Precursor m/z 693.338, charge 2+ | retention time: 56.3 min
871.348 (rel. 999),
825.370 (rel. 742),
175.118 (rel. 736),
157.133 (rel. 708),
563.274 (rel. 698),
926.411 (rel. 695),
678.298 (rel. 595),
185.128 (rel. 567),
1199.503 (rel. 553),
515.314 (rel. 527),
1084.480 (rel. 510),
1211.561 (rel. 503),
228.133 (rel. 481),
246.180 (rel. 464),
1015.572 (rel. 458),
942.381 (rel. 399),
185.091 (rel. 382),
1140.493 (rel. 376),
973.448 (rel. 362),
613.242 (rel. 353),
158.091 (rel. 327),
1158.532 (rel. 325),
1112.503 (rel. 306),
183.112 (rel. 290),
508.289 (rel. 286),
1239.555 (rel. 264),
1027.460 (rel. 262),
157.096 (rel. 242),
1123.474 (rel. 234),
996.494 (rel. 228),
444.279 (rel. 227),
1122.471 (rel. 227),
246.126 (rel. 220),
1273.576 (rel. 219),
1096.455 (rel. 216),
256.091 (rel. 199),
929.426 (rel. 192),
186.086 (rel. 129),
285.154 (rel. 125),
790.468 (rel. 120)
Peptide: LNGQSFSDAPTVK with a sodium ion in place of a proton (+21.982 Da); the site is not settled (probable, 90%)
Fragment assignments:
871.348 (rel. 999) b8,
825.370 (rel. 742) ?,
175.118 (rel. 736) ?,
157.133 (rel. 708) ?,
563.274 (rel. 698) ?,
926.411 (rel. 695) ?,
678.298 (rel. 595) ?,
185.128 (rel. 567) ?,
1199.503 (rel. 553) ?,
515.314 (rel. 527) y5,
1084.480 (rel. 510) y10-17,
1211.561 (rel. 503) a12,
228.133 (rel. 481) b2,
246.180 (rel. 464) y2,
1015.572 (rel. 458) ?,
942.381 (rel. 399) b9,
185.091 (rel. 382) ?,
1140.493 (rel. 376) b11,
973.448 (rel. 362) y9,
613.242 (rel. 353) ?,
158.091 (rel. 327) ?,
1158.532 (rel. 325) y11,
1112.503 (rel. 306) ?,
183.112 (rel. 290) ?,
508.289 (rel. 286) ?,
1239.555 (rel. 264) b12,
1027.460 (rel. 262) ?,
157.096 (rel. 242) ?,
1123.474 (rel. 234) b11-17,
996.494 (rel. 228) ?,
444.279 (rel. 227) y4,
1122.471 (rel. 227) b11-18,
246.126 (rel. 220) ?,
1273.576 (rel. 219) ?,
1096.455 (rel. 216) ?,
256.091 (rel. 199) ?,
929.426 (rel. 192) ?,
186.086 (rel. 129) ?,
285.154 (rel. 125) b3,
790.468 (rel. 120) ?

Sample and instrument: The digest was prepared with trypsin. MS2 spectra: HCD, acquired on Q Exactive.